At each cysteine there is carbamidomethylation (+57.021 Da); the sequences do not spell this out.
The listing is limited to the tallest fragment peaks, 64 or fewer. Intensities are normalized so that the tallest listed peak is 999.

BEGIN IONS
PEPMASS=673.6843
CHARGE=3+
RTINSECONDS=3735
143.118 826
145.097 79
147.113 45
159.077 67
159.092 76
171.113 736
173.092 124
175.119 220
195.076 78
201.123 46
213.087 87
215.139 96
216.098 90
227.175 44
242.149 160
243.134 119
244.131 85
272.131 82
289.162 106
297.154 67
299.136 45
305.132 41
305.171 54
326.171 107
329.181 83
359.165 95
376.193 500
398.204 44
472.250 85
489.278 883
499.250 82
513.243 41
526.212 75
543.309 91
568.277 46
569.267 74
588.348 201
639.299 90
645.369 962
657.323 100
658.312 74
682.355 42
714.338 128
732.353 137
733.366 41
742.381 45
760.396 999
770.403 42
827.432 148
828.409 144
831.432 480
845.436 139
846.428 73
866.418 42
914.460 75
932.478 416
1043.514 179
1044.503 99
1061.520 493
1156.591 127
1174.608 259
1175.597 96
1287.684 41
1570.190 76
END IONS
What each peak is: 143.12 a2, 145.10 internal TA-CO, 159.08 internal AS, 171.11 b2, 173.09 internal TA, 175.12 y1, 201.12 internal LS, 215.14 internal TL, 216.10 internal TN, 227.18 internal LI, 242.15 b3, 243.13 internal IE, 289.16 y2, 329.18 b4, 359.17 y3-NH3, 376.19 y3, 398.20 b5-H2O, 472.25 y4-NH3, 489.28 y4, 499.25 b6-H2O, 588.35 y5, 645.37 y6, 714.34 b8-H2O, 732.35 b8, 742.38 y7-H2O, 760.40 y7, 827.43 b9-H2O, 828.41 b9-NH3, 831.43 y8, 845.44 b9, 932.48 y9, 1043.51 y10-H2O, 1044.50 y10-NH3, 1061.52 y10, 1156.59 y11-H2O, 1174.61 y11, 1287.68 y12
Possible sequences:
1) AVASSTNTLIETADGVLSNR (prob. 0.99)
Elemental formula: C83H143N25O33
Monoisotopic mass: 2018.0280 Da
Precursor mass error: +1.5 ppm
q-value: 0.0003
Protein: Uncharacterized protein (BJF96_g8706, A0A2J8DQX3)
Protein's organism: Verticillium dahliae
Residues the ladder does not order: A1-V2, S5-T8

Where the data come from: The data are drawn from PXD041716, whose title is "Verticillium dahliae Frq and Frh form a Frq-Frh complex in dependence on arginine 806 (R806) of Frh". This one is from Verticillium dahliae JR2. Sample conditions: strain: JR2; material: mycelium; medium: simulated xylem medium (liquid); time: 2 days. Cleaved with trypsin. The mass spectrometer used was Q Exactive HF, with HCD as the fragmentation method.